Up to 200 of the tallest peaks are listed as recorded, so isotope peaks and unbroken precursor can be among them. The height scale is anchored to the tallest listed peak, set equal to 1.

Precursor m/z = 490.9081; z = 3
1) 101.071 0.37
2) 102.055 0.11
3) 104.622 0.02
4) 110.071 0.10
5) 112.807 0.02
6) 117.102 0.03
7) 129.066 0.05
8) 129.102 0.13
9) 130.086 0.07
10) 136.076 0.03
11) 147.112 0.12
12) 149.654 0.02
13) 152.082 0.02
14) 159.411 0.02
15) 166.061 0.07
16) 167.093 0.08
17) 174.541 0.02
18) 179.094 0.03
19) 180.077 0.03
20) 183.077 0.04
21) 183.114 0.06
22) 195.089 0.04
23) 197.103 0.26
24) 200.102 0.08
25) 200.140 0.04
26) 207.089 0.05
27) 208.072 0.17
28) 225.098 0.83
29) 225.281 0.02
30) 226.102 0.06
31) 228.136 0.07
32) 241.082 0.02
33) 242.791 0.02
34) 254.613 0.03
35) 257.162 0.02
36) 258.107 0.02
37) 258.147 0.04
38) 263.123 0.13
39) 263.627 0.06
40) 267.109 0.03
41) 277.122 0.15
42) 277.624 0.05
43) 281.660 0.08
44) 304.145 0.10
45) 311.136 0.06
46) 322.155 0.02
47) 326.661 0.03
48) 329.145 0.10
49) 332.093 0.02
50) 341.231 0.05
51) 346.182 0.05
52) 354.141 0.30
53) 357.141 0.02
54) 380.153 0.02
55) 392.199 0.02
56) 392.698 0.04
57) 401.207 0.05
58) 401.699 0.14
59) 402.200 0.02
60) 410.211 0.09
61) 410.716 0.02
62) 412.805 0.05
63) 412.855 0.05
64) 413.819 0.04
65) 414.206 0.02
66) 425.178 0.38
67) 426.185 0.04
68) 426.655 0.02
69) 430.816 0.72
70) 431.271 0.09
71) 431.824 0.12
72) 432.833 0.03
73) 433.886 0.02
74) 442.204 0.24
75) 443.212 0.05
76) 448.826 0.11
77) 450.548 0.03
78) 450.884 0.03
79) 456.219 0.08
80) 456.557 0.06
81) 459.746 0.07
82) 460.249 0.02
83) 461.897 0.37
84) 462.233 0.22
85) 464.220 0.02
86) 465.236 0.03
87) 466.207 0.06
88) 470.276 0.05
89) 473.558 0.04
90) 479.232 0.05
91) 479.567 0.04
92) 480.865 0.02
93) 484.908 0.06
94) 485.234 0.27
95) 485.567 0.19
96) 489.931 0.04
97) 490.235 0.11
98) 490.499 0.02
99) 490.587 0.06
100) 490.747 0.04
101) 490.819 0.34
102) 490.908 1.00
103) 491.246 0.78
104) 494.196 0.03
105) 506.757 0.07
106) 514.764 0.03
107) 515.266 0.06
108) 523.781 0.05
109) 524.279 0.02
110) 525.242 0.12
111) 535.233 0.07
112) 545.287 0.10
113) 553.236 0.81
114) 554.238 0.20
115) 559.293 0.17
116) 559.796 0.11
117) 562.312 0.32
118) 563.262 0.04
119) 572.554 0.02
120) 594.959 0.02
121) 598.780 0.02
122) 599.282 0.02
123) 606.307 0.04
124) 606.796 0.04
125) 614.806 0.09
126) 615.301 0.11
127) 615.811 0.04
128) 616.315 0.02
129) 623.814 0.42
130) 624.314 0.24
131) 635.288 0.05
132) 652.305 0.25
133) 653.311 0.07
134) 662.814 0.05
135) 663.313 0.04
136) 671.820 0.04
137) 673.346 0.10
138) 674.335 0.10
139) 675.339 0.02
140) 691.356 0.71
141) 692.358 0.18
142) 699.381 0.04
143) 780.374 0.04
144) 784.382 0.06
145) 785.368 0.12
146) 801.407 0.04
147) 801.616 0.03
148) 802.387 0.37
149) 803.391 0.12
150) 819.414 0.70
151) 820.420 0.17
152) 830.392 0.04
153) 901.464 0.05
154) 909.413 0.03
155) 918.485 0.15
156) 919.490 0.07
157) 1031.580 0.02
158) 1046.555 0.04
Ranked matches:
1) SHEAQVQEMRQK (0.99)
PTMs: none
Chemical formula: C59H99N21O21S
Calculated monoisotopic mass: 1469.7045 Da
Bonds covered: 11 of 11
Peak identities: 147.112 [y1] | 431.271 [y3] | 562.312 [y4] | 281.660 [y4^2] | 691.356 [y5] | 346.182 [y5^2] | 819.414 [y6] | 410.211 [y6^2] | 918.485 [y7] | 459.746 [y7^2] | 523.781 [y8^2] | 559.293 [y9^2] | 623.814 [y10^2] | 461.897 [y11^3] | 225.098 [b2] | 354.141 [b3] | 425.178 [b4] | 553.236 [b5] | 277.122 [b5^2] | 652.305 [b6] | 326.661 [b6^2] | 909.413 [b8] | 598.780 [b10^2] | 662.814 [b11^2] | 129.102 [y1-H2O] | 130.086 [y1-NH3] | 257.162 [y2-H2O] | 258.147 [y2-NH3] | 545.287 [y4-NH3] | 673.346 [y5-H2O] | 674.335 [y5-NH3] | 801.407 [y6-H2O] | 802.387 [y6-NH3] | 401.207 [y6-H2O^2] | 401.699 [y6-NH3^2] | 901.464 [y7-NH3] | 514.764 [y8-H2O^2] | 515.266 [y8-NH3^2] | 614.806 [y10-H2O^2] | 615.301 [y10-NH3^2] | 207.089 [b2-H2O] | 535.233 [b5-H2O] | 197.103 [a2] | 525.242 [a5] | 624.314 [a6] | 484.908 [parent-H2O^3] | 485.234 [parent-NH3^3] | 490.908 [parent^3] | 200.102 [internal AQ] | 200.140 [internal QV-CO] | 228.136 [internal QV] | 258.107 [internal QE] | 267.109 [internal HE] | 311.136 [internal EAQ-H2O] | 329.145 [internal EAQ] | 466.207 [internal HEAQ] | 101.071 [imm Q] | 102.055 [imm E] | 110.071 [imm H] | 226.102 [b2+i] | 277.624 [b5^2+i] | 402.200 [y6-NH3^2+i] | 410.716 [y6^2+i] | 426.185 [b4+i] | 460.249 [y7^2+i] | 462.233 [y11^3+i] | 485.567 [parent-NH3^3+i] | 491.246 [parent^3+i] | 524.279 [y8^2+i] | 554.238 [b5+i] | 559.796 [y9^2+i] | 599.282 [b10^2+i] | 653.311 [b6+i] | 663.313 [b11^2+i] | 675.339 [y5-NH3+i] | 692.358 [y5+i] | 803.391 [y6-NH3+i] | 820.420 [y6+i] | 919.490 [y7+i]

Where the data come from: Sample organism: Homo sapiens. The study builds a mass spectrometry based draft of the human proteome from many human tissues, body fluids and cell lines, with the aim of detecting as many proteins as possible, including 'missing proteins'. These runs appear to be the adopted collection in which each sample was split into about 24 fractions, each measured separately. Enzymatic digestion was performed using trypsin. Fragmented using HCD.